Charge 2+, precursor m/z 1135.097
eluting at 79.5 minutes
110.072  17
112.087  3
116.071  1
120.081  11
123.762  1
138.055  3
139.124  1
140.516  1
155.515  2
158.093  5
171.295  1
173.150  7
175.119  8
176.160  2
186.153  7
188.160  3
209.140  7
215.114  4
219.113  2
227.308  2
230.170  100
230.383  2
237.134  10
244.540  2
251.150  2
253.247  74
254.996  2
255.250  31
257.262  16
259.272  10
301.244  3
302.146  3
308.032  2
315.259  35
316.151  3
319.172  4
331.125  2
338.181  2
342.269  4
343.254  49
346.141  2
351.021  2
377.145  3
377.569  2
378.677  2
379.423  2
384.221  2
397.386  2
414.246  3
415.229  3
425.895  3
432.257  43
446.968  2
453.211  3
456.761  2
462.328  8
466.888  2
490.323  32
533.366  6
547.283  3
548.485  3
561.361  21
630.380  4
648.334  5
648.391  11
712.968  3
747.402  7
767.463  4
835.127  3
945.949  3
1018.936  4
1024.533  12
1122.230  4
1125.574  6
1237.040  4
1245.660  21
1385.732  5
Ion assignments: imm(H) at 110.07 | imm(R-NH3) at 112.09 | imm(F) at 120.08 | y1-NH3 at 158.09 | y1 at 175.12 | HV-CO internal at 209.14 | y2-NH3 at 215.11 | FA internal at 219.11 | tag ion at 230.17 | HV internal at 237.13 | IH internal at 251.15 | y3-NH3 at 302.15 | a1 at 315.26 | VTD internal at 316.15 | y3 at 319.17 | NDT internal at 331.13 | HVT internal at 338.18 | b1 at 343.25 | FND internal at 377.15 | y4-H2O at 414.25 | y4-NH3 at 415.23 | y4 at 432.26 | FASF internal at 453.21 | a2 at 462.33 | b2 at 490.32 | a3 at 533.37 | y5 at 547.28 | b3 at 561.36 | b4-H2O at 630.38 | y6 at 648.33 | b4 at 648.39 | y7 at 747.40 | b7 at 1024.53 | b8 at 1125.57 | y11 at 1245.66 | b10 at 1385.73
Leading candidate: [+229.1629]-IFASFNDTFIHVTDLSGR
Match confidence: near certain
Modified residues: a TMT 6/10/11-plex tag on the N-terminus
Elemental formula: C101[13C]4H158N25[15N]O30
Theoretical neutral mass: 2268.1742 Da
Share of listed intensity explained: 67%
Bond coverage: 13 of 17
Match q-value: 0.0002

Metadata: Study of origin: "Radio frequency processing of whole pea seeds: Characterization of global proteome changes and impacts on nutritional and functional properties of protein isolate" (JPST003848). Sample organism: Lathyrus oleraceus subsp. oleraceus. Recorded for this sample: material: seed protein isolate. The peptides come from proteins digested with trypsin. Acquisition instrument: Q Exactive.